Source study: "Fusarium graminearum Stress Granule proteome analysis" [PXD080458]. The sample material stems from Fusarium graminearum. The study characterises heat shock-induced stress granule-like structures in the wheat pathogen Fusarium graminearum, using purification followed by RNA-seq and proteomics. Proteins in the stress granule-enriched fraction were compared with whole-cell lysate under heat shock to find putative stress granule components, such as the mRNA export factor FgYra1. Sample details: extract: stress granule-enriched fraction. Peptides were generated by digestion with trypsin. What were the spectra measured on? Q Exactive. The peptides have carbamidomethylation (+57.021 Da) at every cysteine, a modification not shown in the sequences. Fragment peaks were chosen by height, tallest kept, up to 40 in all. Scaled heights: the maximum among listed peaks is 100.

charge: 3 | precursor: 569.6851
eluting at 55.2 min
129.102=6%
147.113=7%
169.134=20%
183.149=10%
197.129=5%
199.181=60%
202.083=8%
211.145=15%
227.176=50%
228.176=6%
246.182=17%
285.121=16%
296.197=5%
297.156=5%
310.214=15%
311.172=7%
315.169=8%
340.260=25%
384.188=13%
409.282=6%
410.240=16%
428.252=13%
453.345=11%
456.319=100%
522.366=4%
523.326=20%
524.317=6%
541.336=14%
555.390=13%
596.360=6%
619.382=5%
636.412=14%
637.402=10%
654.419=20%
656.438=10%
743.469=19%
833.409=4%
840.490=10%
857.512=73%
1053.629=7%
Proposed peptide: LLIISNPVNSTVPIVK (high)
Chemical formula: C79H139N19O22; Calculated monoisotopic mass: 1706.0342 Da; Share of listed intensity explained: 82%; Bonds covered: 11 of 15; From protein: Malate dehydrogenase (FUG_LOCUS477691, A0A2H3HBP4); Location: 133-148; Taxon: Gibberella zeae; Neutral mass: 1706.033 Da; Residues whose order the peaks leave open: S5-N6, P7-V8, P13-I14
Annotated peaks: 147.113 [y1], 246.182 [y2], 456.319 [y4], 555.390 [y5], 656.438 [y6], 743.469 [y7], 857.512 [y8], 1053.629 [y10], 227.176 [b2], 340.260 [b3], 453.345 [b4], 654.419 [b6], 129.102 [y1-H2O], 840.490 [y8-NH3], 522.366 [b5-H2O], 636.412 [b6-H2O], 199.181 [a2], 169.134 [internal-PV-CO], 183.149 [internal-PI-CO], 197.129 [internal-PV], 202.083 [internal-SN], 211.145 [internal-PI], 297.156 [internal-ISN-H2O], 310.214 [internal-VPI], 311.172 [internal-NPV], 315.169 [internal-ISN], 409.282 [internal-VPIV], 428.252 [internal-IISN]